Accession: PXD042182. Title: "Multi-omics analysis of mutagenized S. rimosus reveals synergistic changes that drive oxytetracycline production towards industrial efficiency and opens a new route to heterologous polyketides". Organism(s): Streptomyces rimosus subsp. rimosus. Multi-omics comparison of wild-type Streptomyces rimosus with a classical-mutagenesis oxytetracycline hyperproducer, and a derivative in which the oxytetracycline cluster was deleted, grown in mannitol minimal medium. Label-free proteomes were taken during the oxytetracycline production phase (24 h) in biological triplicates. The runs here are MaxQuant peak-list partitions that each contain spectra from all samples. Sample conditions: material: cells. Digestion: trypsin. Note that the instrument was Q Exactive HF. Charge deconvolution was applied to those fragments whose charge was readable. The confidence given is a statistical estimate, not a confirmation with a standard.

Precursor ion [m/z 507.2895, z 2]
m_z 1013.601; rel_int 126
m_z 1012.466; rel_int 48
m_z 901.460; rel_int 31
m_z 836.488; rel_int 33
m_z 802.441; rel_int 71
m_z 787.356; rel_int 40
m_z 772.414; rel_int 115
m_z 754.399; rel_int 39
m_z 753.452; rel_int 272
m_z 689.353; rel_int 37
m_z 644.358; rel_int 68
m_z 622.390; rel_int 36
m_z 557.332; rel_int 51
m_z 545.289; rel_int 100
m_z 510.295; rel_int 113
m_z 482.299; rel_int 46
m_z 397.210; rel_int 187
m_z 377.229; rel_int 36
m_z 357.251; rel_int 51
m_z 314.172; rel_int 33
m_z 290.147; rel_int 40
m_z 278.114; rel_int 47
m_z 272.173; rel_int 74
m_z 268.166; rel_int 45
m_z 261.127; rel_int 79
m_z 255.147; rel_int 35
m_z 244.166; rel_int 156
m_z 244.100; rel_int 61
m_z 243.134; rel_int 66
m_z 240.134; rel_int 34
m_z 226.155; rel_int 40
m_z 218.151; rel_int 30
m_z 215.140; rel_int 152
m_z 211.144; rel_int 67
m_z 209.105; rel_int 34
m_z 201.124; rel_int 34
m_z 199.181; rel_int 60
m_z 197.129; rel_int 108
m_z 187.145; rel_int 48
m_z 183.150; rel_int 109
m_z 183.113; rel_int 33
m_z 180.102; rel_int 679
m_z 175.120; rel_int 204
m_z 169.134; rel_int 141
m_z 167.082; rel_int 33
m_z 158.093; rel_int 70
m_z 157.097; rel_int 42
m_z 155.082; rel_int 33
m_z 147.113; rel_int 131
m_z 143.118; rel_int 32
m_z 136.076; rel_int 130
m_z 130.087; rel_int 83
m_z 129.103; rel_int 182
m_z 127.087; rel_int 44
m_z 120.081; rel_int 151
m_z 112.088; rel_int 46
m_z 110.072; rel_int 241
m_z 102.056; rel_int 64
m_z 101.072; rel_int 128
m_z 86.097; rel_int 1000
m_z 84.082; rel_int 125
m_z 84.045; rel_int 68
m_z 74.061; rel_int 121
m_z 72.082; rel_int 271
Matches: {"IM[+15.9949]PVAELPK": "near certain"}
Modified residues: oxidation on M2
Formula: C46H80N10O13S
Calculated mass: 1012.5627 Da
Mass error: +1.7 ppm
Matched intensity: 45%
Source protein: Acetyl-coenzyme A synthetase (acsA2, A0ABY3Z215)
Protein's organism: Streptomyces rimosus
Order not shown by the fragments: I1-M2, P3-V4, A5-E6
Labelled peaks:
ion	m/z
immonium L/I	86.097
y_7	753.452
immonium V	72.082
int(PVAE)	397.210
y_1-H2O	129.103
y_2	244.166
y_1	147.113
immonium K-NH3	84.082
int(PVAEL)	510.295
b_2-CH4SO	197.129
y_1-NH3	130.087
b_2	261.127
immonium E-H2O	84.045
immonium E	102.056
y_3	357.251
y_5	557.332
int(PVA)	268.166
y_2-H2O	226.155
y_7 2+	377.229
int(AEL)	314.172
y_8-CH4SO	836.488